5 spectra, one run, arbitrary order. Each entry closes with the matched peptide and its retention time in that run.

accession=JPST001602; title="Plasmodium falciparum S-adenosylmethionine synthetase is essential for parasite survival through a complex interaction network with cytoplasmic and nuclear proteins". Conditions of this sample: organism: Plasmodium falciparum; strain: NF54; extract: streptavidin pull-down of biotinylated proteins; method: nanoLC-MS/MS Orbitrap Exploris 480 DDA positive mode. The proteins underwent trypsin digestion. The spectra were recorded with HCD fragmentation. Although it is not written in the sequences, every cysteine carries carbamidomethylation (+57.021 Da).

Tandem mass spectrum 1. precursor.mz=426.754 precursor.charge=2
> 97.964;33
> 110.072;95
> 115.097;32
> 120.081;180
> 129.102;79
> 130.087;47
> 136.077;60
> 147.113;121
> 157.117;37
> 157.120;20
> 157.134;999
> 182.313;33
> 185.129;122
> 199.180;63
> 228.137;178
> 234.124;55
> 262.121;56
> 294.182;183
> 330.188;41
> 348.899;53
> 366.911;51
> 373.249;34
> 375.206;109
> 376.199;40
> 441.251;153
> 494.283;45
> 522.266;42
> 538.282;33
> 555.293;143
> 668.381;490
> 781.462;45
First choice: AIINFFK
Probability: 0.99
Explained peaks: imm. F = 120.081, y1-H2O = 129.102, y1-NH3 = 130.087, y1 = 147.113, a2 = 157.134, b2 = 185.129, internal IN = 228.137, internal NF-CO = 234.124, internal NF = 262.121, y2 = 294.182, internal INF = 375.206, y3 = 441.251, y4 = 555.293, y5 = 668.381, y6 = 781.462
tR = 34.7 min

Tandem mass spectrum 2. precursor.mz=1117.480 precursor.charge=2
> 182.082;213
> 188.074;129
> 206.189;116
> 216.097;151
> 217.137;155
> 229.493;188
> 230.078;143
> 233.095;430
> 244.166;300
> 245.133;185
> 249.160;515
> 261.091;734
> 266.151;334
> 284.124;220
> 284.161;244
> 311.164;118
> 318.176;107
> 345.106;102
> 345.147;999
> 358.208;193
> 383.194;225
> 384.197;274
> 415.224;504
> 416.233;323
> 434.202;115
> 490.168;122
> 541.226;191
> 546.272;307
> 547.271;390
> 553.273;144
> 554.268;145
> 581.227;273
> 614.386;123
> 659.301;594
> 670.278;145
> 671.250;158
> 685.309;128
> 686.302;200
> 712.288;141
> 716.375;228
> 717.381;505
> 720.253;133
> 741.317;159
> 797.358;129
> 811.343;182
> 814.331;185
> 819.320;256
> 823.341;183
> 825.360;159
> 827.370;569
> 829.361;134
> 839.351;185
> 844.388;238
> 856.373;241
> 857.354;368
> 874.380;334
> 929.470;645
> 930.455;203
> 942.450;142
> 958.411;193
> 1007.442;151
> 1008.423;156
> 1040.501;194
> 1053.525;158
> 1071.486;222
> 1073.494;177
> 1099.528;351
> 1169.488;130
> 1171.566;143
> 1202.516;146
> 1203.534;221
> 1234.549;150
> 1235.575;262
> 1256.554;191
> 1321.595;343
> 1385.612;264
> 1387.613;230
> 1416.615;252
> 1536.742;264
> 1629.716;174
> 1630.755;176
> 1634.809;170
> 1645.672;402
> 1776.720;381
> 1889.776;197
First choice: MEEDTNVFVHVDNDMLYY
Probability: 0.99
Explained peaks: y1 = 182.082, a2 = 233.095, b2 = 261.091, internal DND = 345.106, y2 = 345.147, b6 = 720.253, b14-H2O^2 = 814.331, b7 = 819.320, b14^2 = 823.341, y9 = 1169.488, b10 = 1202.516, b12 = 1416.615, b14 = 1645.672, b15 = 1776.720, b16 = 1889.776
tR = 37.8 min

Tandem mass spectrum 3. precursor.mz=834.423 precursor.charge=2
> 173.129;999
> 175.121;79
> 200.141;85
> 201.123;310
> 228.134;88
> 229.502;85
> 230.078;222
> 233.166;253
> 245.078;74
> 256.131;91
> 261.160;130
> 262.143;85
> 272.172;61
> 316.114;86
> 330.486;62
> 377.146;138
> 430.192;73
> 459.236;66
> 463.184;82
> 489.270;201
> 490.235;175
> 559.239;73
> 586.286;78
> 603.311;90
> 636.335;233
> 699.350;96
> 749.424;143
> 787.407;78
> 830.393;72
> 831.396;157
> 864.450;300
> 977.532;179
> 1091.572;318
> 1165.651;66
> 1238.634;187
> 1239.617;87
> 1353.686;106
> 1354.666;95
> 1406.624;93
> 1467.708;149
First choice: SINDFNLDIFNIDK
Probability: 0.99
Explained peaks: a2 = 173.129, internal IN-CO = 200.141, b2 = 201.123, internal IN = 228.134, internal ND = 230.078, internal IF-CO = 233.166, internal IF = 261.160, y2 = 262.143, internal NDF = 377.146, b4 = 430.192, y4 = 489.270, y5 = 636.335, y6 = 749.424, y7 = 864.450, y8 = 977.532, y9 = 1091.572, y10 = 1238.634, y11 = 1353.686, y12 = 1467.708
tR = 42.1 min

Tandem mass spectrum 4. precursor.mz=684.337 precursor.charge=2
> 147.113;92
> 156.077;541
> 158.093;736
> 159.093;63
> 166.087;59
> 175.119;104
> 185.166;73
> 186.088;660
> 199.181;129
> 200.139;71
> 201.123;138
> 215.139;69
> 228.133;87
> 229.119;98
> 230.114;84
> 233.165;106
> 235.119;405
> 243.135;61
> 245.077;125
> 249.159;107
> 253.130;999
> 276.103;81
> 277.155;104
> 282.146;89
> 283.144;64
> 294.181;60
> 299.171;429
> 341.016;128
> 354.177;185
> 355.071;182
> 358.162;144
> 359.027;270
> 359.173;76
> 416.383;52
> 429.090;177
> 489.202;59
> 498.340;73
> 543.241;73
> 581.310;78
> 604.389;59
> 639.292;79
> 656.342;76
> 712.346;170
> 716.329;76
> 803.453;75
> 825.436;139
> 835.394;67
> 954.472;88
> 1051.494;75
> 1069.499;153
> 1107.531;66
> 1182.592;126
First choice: NAIDELMNLTPH
Probability: 0.99
Explained peaks: y1 = 156.077, a2 = 158.093, b2 = 186.088, internal NL-CO = 200.139, internal ID-CO = 201.123, internal LT = 215.139, internal NL = 228.133, internal ID = 229.119, y2-H2O = 235.119, internal EL = 243.135, internal DE = 245.077, y2 = 253.130, b3-NH3 = 282.146, b3 = 299.171, y3 = 354.177, internal IDE = 358.162, internal LMN = 359.173, internal DELM = 489.202, b5 = 543.241, y5 = 581.310, y6 = 712.346, y7 = 825.436, y8 = 954.472, y9-H2O = 1051.494, y9 = 1069.499, y10 = 1182.592
tR = 38.3 min

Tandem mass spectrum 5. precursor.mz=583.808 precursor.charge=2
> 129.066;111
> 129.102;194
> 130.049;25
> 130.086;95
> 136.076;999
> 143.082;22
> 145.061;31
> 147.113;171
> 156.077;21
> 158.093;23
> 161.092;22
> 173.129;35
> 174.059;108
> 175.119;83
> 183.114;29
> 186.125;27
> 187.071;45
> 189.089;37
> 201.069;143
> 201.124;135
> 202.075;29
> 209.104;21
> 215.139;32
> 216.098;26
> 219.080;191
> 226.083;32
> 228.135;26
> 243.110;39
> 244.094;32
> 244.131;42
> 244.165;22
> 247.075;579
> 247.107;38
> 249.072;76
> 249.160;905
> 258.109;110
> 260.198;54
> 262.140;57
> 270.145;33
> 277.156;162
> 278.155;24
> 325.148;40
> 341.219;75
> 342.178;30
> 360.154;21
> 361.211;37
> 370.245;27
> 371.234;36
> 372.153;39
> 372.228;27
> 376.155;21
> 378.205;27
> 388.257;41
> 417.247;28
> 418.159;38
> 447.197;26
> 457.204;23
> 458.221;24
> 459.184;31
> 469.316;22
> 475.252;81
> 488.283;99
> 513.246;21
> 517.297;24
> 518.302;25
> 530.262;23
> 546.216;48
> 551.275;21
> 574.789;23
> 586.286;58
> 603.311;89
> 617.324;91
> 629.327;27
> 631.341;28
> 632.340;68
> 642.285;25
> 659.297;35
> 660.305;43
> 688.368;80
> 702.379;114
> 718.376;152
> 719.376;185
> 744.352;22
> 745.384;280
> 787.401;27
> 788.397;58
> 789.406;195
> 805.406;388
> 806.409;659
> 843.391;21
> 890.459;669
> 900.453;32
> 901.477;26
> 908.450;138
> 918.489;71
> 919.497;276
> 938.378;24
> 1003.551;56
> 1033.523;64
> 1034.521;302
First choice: YITSVQNVDK
Probability: 0.99
Explained peaks: y1-H2O = 129.102, y1-NH3 = 130.086, imm. Y = 136.076, y1 = 147.113, internal TS-CO = 161.092, internal TS = 189.089, internal IT = 215.139, internal VQ = 228.135, internal QN = 243.110, y2-H2O = 244.131, a2 = 249.160, y2 = 262.140, b2 = 277.156, internal VQN = 342.178, y3 = 361.211, b3 = 378.205, internal QNVD = 457.204, y4-NH3 = 458.221, y4 = 475.252, y5-NH3 = 586.286, y5 = 603.311, y6 = 702.379, b7-H2O = 788.397, y7 = 789.406, b7 = 806.409, y8 = 890.459, y9 = 1003.551
tR = 20.0 min